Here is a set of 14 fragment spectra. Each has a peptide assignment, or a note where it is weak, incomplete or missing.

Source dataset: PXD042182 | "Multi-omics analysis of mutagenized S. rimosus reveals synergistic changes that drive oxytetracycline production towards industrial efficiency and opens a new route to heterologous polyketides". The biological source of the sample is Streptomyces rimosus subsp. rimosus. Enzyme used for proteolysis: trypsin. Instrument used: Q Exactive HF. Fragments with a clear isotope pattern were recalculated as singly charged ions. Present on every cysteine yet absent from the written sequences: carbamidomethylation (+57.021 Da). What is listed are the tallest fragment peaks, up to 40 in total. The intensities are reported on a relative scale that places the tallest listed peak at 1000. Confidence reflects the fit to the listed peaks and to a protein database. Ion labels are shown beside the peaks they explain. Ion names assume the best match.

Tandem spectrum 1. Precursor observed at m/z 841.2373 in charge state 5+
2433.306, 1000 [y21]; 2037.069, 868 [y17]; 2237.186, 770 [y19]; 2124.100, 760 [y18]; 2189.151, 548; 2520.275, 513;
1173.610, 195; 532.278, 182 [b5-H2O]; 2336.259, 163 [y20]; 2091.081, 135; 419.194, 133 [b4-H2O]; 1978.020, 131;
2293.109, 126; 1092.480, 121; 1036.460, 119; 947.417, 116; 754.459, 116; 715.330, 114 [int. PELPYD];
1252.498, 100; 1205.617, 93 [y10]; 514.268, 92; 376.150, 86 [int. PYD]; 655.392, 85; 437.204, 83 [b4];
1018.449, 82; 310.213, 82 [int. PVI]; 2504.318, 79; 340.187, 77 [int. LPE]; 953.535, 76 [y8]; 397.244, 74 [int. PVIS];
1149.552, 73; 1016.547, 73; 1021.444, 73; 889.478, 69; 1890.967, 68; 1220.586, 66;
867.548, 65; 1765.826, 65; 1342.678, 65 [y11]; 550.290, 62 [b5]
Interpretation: ATYTLPELPYDYSALAPVISPEIIELHHDKHHAAYVK - probable
Molecular formula: C196H293N47O56
Precursor mass error: -0.6 ppm

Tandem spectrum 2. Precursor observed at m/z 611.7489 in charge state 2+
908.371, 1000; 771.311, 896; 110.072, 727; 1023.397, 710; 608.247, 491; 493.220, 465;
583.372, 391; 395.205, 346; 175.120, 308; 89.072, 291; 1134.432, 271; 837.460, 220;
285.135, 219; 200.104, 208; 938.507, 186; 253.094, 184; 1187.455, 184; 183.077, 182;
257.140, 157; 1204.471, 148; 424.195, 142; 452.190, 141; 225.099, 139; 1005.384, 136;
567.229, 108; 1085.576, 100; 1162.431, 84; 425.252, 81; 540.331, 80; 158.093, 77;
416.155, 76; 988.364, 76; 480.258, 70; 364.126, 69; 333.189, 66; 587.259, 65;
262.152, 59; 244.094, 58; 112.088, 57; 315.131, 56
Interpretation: not identified

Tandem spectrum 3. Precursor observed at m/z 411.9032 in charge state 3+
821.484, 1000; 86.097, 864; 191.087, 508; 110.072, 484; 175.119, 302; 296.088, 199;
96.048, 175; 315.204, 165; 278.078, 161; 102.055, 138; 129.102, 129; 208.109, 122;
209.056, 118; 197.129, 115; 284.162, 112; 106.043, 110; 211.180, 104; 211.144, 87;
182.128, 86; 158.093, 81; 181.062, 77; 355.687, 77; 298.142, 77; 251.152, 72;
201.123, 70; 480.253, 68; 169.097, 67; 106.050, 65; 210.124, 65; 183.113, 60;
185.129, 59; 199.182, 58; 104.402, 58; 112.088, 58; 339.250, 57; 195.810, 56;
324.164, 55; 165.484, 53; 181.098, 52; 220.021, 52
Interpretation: unassigned

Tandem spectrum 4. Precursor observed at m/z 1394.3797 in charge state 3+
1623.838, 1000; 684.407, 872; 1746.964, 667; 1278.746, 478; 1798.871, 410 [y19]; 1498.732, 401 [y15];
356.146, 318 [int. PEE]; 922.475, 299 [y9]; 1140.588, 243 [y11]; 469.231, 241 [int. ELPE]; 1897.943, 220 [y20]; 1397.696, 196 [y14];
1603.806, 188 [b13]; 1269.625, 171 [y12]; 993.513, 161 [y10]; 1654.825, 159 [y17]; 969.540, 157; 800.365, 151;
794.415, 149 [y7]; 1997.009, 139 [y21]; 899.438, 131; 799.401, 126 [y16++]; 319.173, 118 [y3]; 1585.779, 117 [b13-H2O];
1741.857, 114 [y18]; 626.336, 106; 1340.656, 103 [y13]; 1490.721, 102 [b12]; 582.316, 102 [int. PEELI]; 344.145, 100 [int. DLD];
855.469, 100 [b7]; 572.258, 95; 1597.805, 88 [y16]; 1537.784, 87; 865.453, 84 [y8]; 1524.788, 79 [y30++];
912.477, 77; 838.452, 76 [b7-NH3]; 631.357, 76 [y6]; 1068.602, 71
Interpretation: ILNWTQVYDLDELPEELIVVGSGVTGAEFAGAYQALGSR - confident
Molecular formula: C189H290N46O61
Precursor mass error: +4.0 ppm

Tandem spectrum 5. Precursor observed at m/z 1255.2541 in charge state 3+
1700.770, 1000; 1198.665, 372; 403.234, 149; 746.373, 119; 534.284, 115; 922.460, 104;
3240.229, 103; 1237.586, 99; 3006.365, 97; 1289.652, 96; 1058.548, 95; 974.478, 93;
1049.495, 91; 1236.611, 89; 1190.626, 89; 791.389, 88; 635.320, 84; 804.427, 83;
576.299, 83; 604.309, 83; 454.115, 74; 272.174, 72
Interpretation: no confident match

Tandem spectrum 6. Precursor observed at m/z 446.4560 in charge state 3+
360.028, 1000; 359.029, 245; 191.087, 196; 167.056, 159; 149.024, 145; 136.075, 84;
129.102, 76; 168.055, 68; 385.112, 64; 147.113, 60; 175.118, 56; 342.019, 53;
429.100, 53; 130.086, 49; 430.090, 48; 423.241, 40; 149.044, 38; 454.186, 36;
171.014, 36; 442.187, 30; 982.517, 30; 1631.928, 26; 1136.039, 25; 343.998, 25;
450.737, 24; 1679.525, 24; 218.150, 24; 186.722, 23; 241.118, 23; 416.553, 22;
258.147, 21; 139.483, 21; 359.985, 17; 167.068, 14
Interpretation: none found

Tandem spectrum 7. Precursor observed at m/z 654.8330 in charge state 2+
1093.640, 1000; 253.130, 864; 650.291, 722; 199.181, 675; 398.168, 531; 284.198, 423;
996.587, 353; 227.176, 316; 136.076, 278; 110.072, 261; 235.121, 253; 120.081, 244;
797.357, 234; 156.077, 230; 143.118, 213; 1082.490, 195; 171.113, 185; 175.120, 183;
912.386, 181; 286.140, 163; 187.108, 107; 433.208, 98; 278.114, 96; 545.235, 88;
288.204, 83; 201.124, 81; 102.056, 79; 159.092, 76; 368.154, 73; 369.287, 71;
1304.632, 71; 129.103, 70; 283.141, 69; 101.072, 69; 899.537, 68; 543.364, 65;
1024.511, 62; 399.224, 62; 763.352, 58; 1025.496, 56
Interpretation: none found

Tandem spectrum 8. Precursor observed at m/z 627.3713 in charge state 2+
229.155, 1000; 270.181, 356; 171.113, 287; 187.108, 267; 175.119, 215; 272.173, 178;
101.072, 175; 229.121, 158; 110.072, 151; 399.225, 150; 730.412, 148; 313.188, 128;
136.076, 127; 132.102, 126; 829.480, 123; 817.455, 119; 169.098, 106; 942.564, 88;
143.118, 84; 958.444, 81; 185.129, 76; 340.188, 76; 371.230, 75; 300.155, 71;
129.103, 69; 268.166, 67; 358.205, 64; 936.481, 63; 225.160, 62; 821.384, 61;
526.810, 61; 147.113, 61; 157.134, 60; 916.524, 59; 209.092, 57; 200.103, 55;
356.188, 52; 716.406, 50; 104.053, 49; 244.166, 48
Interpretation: unidentified

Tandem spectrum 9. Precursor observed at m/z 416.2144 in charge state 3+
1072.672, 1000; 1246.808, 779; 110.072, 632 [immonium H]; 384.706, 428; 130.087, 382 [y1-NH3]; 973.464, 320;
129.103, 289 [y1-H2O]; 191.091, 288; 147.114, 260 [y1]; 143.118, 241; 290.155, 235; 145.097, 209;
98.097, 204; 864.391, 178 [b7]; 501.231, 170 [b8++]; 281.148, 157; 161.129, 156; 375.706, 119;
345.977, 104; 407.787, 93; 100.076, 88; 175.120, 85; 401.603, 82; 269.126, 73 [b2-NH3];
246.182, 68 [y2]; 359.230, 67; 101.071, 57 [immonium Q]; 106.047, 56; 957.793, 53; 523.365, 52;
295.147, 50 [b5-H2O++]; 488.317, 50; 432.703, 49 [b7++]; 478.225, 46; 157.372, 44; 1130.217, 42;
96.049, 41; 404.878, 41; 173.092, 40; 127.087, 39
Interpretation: ERPSHEQHVK - likely

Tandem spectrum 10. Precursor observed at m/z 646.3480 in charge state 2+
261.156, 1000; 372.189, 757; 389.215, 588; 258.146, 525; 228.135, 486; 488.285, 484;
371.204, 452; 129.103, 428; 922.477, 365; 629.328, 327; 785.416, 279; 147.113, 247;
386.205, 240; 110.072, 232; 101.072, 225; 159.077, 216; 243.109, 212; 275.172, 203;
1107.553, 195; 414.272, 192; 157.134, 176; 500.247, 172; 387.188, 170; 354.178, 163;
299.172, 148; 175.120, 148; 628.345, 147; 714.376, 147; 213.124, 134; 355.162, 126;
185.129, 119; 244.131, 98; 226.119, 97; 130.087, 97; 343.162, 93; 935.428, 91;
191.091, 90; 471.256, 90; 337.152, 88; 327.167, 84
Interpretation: no confident match

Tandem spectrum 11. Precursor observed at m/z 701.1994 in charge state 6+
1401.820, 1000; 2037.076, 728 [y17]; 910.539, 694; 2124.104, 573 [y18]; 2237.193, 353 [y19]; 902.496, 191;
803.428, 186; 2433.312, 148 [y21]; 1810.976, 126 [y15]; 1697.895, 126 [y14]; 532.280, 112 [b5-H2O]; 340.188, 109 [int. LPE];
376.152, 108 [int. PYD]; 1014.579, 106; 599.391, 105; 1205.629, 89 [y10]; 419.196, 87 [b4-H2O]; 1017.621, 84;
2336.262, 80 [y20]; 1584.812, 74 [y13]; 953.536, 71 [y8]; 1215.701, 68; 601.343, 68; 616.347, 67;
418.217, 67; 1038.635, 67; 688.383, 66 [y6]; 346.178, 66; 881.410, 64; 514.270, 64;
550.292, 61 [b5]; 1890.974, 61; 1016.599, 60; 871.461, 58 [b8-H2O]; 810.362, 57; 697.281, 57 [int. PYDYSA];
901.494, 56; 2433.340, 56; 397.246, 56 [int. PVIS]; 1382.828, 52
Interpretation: ATYTLPELPYDYSALAPVISPEIIELHHDKHHAAYVK - probable
Molecular formula: C196H293N47O56
Precursor mass error: +0.1 ppm

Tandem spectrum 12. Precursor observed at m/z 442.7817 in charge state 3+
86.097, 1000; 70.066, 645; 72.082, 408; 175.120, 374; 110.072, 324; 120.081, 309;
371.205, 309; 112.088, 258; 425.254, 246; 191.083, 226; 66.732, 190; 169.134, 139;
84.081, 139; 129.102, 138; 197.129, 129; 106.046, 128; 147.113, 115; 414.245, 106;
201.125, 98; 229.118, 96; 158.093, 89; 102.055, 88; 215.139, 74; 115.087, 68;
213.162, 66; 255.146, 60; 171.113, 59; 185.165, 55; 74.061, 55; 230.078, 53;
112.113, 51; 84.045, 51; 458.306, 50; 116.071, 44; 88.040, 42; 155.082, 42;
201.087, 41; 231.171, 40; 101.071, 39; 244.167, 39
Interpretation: not identified

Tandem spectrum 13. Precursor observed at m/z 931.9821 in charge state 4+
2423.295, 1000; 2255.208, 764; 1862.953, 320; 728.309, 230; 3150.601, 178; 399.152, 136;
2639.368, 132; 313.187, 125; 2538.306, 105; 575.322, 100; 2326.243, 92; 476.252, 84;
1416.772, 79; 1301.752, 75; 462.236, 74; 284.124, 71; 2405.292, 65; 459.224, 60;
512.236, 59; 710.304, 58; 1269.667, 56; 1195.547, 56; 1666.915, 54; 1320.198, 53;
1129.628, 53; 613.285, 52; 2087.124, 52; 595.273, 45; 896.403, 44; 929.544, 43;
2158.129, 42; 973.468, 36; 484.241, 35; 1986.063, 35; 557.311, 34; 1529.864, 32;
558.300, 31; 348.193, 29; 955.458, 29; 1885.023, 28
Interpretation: unknown

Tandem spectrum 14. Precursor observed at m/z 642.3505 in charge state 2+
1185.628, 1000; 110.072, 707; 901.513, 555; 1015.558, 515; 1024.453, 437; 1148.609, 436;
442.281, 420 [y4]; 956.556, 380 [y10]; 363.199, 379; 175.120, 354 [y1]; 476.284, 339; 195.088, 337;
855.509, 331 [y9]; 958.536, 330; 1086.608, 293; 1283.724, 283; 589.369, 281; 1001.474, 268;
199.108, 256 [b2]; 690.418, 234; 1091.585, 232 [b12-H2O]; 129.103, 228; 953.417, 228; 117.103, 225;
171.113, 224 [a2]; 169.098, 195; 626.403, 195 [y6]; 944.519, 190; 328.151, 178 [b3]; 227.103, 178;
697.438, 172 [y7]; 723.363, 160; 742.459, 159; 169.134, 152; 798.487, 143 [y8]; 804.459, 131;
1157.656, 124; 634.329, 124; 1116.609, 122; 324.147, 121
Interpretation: TPETGTAAIPIGR - probable
Molecular formula: C55H94N16O19
Precursor mass error: -1.3 ppm